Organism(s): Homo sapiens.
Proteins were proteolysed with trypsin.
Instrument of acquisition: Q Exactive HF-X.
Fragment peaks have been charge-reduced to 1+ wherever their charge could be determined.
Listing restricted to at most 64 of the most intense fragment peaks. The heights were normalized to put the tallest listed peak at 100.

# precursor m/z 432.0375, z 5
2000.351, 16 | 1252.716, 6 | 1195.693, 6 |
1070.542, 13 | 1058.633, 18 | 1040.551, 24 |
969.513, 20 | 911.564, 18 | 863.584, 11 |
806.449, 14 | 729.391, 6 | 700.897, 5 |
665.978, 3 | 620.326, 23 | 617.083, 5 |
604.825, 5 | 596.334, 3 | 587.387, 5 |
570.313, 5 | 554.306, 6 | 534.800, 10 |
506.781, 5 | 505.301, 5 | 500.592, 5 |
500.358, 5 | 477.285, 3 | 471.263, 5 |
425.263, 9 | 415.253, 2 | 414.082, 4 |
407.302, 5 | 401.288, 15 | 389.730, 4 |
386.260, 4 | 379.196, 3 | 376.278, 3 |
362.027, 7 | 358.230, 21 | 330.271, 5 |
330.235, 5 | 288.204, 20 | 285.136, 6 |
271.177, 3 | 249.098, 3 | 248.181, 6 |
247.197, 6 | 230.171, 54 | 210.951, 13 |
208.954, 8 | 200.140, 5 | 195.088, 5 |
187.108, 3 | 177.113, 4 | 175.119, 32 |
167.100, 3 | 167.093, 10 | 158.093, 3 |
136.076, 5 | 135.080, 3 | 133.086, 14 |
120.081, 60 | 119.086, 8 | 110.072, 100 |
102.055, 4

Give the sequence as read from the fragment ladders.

The neutral mass calculated from the precursor m/z 432.0375 and charge 5+ is 2155.151 Da.

y ions: C-terminus first, starting mass water plus a proton (19.018):
y1 175.119: +156.101 = R
y2 288.204: +113.085 = L/I
y3 425.263: +137.059 = H
y4 554.306: +129.043 = E
y5 911.564: +357.258 = K(+229.16)
y6 1058.633: +147.069 = F
y7 1195.693: +137.060 = H
y8 1252.716: +57.023 = G
From the end of the y ladder to the whole peptide (MH+): 903.44 = an unassigned stretch

b-ion ladder, read starting at the N-terminus, from a single proton (1.007):
b1 358.230: +357.223 = Q with the terminal +229.16
b2 505.301: +147.071 = F
b3 620.326: +115.025 = D

Between the cleavages of b 620.326 and y 1252.716, by the precursor mass: 284.12 = a gap (could be F + H, in either order)

Putting the steps together: [+229.1629]-QFD<gap 284.12>GHFK[+229.1629]EHLR. This is not a full sequence. Any L could be I.

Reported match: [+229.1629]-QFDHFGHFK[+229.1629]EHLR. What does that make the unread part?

HF weighs 284.127, for the gap of 284.12.
Whole peptide: calculated 2155.148 Da, measured 2155.151.

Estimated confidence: very high
Fragment ions: 110.072 = imm(H), 120.081 = imm(F), 230.171 = intact tag, 175.119 = y1, 620.326 = b3, 358.230 = b1, 288.204 = y2, 911.564 = y5, 1058.633 = y6, 167.093 = int GH-CO, 425.263 = y3, 1195.693 = y7, 1252.716 = y8, 285.136 = int HF, 554.306 = y4, 330.235 = a1, 195.088 = int GH, 505.301 = b2, 102.055 = imm(E), 158.093 = y1-NH3, 271.177 = y2-NH3, 379.196 = b4 2+